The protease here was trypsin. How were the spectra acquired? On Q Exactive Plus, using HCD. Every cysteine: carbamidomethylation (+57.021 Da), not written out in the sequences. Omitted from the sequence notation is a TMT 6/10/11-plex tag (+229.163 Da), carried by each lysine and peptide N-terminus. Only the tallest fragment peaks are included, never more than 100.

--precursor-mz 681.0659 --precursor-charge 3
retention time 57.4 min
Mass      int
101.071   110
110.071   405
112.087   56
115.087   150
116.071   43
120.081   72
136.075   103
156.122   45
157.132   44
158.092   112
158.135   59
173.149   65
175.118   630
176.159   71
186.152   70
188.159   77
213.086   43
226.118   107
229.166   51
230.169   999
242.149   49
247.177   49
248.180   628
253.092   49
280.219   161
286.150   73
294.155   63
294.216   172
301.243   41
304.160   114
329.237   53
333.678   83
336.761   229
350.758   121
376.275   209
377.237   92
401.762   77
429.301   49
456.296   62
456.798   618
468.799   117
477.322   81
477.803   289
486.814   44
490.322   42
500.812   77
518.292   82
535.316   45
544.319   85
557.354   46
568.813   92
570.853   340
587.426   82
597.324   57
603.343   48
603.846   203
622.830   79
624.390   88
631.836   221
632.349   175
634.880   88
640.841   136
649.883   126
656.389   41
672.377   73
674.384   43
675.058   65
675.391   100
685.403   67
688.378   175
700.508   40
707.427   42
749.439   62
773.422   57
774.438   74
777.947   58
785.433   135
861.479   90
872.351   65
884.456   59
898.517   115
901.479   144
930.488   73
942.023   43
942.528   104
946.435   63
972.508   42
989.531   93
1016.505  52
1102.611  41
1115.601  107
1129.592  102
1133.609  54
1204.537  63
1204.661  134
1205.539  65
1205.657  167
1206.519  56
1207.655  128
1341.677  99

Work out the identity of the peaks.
[(175.118, "y1"), (544.319, "y5"), (672.377, "y6"), (773.422, "y7"), (901.479, "y8"), (1016.505, "y9"), (1129.592, "y10"), (1341.677, "y12"), (587.426, "b1"), (294.216, "b1(2+)"), (700.508, "b2"), (350.758, "b2(2+)"), (456.798, "b4(2+)"), (570.853, "b6(2+)"), (634.880, "b7(2+)"), (685.403, "b8(2+)"), (749.439, "b9(2+)"), (777.947, "b10(2+)"), (158.092, "y1-NH3"), (286.150, "y2-NH3"), (884.456, "y8-NH3"), (675.058, "prec-H2O(3+)"), (675.391, "prec-NH3(3+)"), (242.149, "int GAL"), (101.071, "immonium Q"), (112.087, "immonium R-NH3"), (230.169, "tag ion")]

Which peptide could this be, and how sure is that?
* KLPDLDQTQGALQR (0.99)

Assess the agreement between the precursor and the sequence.
Against the calculated m/z of 681.0651, the error is +1.2 ppm.

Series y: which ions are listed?
y1, y5, y6, y7, y8, y9, y10 and y12.

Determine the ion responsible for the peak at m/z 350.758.
m/z 350.758: b2(2+), the first 2 residues (KL), charge 2+.

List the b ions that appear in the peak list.
b1, b2, b4, b6, b7, b8, b9 and b10.